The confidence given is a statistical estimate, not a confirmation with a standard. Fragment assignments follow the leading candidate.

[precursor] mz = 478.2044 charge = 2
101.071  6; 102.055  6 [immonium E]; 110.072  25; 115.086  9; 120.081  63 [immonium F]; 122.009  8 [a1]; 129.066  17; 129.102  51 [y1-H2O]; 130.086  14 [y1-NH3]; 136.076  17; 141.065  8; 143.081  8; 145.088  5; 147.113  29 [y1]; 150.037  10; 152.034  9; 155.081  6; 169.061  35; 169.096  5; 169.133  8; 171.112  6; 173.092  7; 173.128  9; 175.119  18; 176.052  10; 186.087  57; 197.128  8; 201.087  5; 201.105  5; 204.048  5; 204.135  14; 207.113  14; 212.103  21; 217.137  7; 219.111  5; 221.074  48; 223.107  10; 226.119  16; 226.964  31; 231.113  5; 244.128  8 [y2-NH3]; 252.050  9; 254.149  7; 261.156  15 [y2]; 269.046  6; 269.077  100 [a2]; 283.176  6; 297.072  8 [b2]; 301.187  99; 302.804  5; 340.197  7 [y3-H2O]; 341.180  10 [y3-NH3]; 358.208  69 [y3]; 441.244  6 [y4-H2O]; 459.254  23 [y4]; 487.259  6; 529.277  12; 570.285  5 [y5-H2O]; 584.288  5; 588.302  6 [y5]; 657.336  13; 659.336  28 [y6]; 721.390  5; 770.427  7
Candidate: C[+45.9877]FAETPNK
Confidence: 99%
Next best: n/a
Modifications: methylthio (MMTS) blocking on C1
Error: +0.3 ppm
Backbone bonds with an ion: 6 of 7
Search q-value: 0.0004
Protein: 116 kDa U5 small nuclear ribonucleoprotein component (EFTUD2, Q15029)
Location: 674-681
Observed mass: 954.394 Da

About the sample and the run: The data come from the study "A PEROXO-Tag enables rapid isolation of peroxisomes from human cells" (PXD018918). Source species: Homo sapiens. The sample: strain: HEK293T; material: whole-cell lysate; extract: none (whole-cell digest); pool: Control-PEROXO and HA-PEROXO cells combined, high pH fractionated. Digestion: trypsin. Instrument: Q Exactive HF-X.